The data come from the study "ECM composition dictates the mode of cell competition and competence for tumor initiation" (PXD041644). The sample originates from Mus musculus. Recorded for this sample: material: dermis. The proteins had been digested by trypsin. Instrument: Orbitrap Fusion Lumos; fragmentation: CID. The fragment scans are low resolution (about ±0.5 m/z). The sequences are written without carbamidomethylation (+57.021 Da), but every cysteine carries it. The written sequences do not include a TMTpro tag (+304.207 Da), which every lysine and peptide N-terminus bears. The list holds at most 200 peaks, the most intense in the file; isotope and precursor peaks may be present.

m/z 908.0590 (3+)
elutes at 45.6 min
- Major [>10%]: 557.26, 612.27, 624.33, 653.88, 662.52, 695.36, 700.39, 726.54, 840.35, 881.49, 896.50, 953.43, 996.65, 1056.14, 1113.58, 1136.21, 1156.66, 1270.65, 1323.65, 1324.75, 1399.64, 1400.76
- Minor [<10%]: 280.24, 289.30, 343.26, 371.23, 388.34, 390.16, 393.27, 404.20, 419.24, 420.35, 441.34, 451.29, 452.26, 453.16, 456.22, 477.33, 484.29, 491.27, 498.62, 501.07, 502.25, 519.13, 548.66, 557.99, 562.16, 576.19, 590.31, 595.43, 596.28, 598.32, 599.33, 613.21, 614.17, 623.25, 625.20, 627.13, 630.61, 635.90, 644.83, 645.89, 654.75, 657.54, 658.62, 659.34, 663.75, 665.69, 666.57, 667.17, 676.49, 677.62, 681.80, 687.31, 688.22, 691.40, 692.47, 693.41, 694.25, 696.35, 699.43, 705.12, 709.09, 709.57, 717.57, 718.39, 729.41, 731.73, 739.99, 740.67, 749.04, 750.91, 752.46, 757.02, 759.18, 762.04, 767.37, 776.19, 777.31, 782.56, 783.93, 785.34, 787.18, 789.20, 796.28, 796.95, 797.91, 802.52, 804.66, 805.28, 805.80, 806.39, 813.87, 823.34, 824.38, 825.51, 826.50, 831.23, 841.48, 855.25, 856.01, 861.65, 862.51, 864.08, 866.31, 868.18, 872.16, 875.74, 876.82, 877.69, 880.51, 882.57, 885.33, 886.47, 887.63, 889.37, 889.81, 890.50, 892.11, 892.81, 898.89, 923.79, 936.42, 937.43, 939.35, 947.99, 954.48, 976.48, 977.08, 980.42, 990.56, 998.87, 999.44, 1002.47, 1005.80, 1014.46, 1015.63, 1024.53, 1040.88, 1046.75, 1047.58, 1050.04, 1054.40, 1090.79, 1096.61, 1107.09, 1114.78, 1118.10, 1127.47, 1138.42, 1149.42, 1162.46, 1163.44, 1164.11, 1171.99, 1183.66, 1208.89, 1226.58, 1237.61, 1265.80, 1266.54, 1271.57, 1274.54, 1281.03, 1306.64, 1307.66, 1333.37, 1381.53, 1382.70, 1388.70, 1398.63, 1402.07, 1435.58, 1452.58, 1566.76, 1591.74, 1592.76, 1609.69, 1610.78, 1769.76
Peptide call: DGFAGEDCNEPLCLNNCYNR
Est. probability: 99%
Chemical formula: C105[13C]7H169N31[15N]2O40S3 | Bond coverage: 19 of 19 | From protein: Tenascin (Tnc, Q80YX1) | Organism: Mus musculus | Observed mass: 2721.155 Da
Ion assignments: 289.30 (y2), 420.35 (b1), 452.26 (y3), 453.16 (y3 iso1), 477.33 (b2), 557.26 (y8^2), 612.27 (y4), 613.21 (y4 iso1), 624.33 (b3), 625.20 (b3 iso1), 662.52 (y10^2), 691.40 (b10-H2O^2), 695.36 (b4), 696.35 (b4 iso1), 700.39 (b10^2), 726.54 (y5), 739.99 (b11-H2O^2), 749.04 (b11^2), 752.46 (b5), 783.93 (y12^2), 823.34 (y6-NH3), 824.38 (y6-NH3 iso1), 840.35 (y6), 841.48 (y6 iso1), 864.08 (y13^2), 881.49 (b6), 882.57 (b6 iso1), 936.42 (y7-NH3), 937.43 (y7-NH3 iso1), 953.43 (y7), 954.48 (y7 iso1), 996.65 (b7), 1014.46 (y16^2), 1056.14 (b16^2), 1113.58 (y8), 1136.21 (b17^2), 1156.66 (b8), 1270.65 (b9), 1271.57 (b9 iso1), 1274.54 (b19^2), 1323.65 (y10), 1324.75 (y10 iso1), 1399.64 (b10), 1400.76 (b10 iso1), 1609.69 (b12), 1610.78 (b12 iso1)